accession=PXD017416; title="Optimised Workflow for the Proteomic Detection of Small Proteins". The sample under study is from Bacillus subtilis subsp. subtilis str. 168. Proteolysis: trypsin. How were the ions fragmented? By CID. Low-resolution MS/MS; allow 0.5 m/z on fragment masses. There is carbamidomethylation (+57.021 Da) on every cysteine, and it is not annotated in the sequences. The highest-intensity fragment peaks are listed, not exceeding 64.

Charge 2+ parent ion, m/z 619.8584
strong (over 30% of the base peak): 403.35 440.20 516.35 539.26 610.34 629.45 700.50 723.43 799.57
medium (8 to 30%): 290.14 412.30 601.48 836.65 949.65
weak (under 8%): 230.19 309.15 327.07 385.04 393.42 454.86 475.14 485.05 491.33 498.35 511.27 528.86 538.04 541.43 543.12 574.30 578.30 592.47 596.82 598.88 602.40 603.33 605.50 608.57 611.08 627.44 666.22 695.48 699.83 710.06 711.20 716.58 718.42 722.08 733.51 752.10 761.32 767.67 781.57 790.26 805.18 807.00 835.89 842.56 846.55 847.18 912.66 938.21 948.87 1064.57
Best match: (-17.03)-QASGIVAILLDR
How sure: 99%
PTMs: cyclisation to pyroglutamate on the N-terminus | Theoretical neutral mass: 1237.7030 Da | Backbone bonds with an ion: 8 of 11 | From protein: Glycine--tRNA ligase beta subunit (glyS, P54381) | Protein's organism: Bacillus subtilis | Neutral mass: 1237.702 Da | Residues the ladder does not order: Q1-A2, S3-G4, D11-R12
Interpreted peaks:
| m/z | ion |
|---|---|
| 290.14 | y2 +DR |
| 403.35 | y3 +L |
| 516.35 | y4 +L |
| 629.45 | y5 +I |
| 700.50 | y6 +A |
| 799.57 | y7 +V |
| 912.66 | y8 +I |
| 528.86 | y10 2+ +SG |
| 327.07 | b4 |
| 440.20 | b5 +I |
| 539.26 | b6 +V |
| 610.34 | b7 +A |
| 723.43 | b8 +I |
| 836.65 | b9 +L |
| 949.65 | b10 +L |
| 498.35 | y4-H2O |
| 309.15 | b4-H2O |
| 592.47 | b7-H2O |
| 412.30 | a5 |
| 511.27 | a6 |
| 611.08 | precursor-H2O 2+ |